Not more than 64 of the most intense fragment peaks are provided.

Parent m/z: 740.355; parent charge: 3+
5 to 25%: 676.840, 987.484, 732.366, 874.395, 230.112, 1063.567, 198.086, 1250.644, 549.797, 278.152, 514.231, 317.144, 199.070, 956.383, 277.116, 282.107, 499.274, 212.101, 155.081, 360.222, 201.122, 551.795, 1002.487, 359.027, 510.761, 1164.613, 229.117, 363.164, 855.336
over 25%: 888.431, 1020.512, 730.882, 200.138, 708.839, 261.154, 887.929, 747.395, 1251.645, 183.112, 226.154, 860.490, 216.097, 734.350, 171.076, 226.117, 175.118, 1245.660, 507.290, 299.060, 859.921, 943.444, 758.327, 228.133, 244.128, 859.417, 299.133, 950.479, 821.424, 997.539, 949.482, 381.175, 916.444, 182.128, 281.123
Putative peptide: QSTQGPC(cam)NTPKPGMLDFVNK
Confidence: near certain
Mods: carbamidomethylation on C7 | Backbone bonds with an ion: 10 of 19 | Source protein: Enoyl-CoA delta isomerase 2 (ECI2, A0A671YF58) | Protein positions: 74-93 | Taxon: Sparus aurata | Measured neutral mass: 2218.043 Da | Order not shown by the fragments: Q1-S2, P6-C7, N8-T9, P10-K11, P12-D16, N19-K20
Annotated peaks:
b2-18 198.086
b2-17 199.070
b2 216.097
y2-17 244.128
y2 261.154
b3-18 299.133
b3 317.144
y3 360.222
y4 507.290
y9^2+ 510.761
int(PGMLD) 514.231
y13^2+ 730.882
precursor-18^3+ 734.350
b8-18 855.336
y15^2+ 859.417
y15^2+ isotope 859.921
y16^2+ 887.929
y16^2+ isotope 888.431
y17-17^2+ 943.444
b9-18 956.383
y18^2+ 1002.487
y9 1020.512
y11 1245.660

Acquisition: Sample: Sparus aurata. Sample conditions: material: skin mucus; treatment: hypoxia. Cleaved with trypsin. Note that the instrument was Q Exactive.